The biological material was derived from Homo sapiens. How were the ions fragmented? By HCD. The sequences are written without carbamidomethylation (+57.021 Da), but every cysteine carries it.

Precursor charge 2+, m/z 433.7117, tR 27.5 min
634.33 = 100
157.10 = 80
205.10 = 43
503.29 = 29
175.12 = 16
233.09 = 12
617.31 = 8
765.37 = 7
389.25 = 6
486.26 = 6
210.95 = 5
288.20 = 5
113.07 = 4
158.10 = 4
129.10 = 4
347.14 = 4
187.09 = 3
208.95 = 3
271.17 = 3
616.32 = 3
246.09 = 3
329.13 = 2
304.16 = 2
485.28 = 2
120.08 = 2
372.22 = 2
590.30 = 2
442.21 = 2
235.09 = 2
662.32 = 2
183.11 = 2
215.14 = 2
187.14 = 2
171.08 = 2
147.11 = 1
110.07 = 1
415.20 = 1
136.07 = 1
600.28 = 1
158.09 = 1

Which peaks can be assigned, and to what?
mz,ion
158.09,y1-NH3
175.12,y1
187.14,internal TL-CO
205.10,a2
215.14,internal TL
233.09,b2
246.09,internal MN
271.17,y2-NH3
288.20,y2
329.13,internal MNT-H2O
347.14,internal MNT
372.22,y3-NH3
389.25,y3
485.28,y4-H2O
486.26,y4-NH3
503.29,y4
616.32,y5-H2O
617.31,y5-NH3
634.33,y5
765.37,y6

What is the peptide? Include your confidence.
TMMNTLR, secure, 99%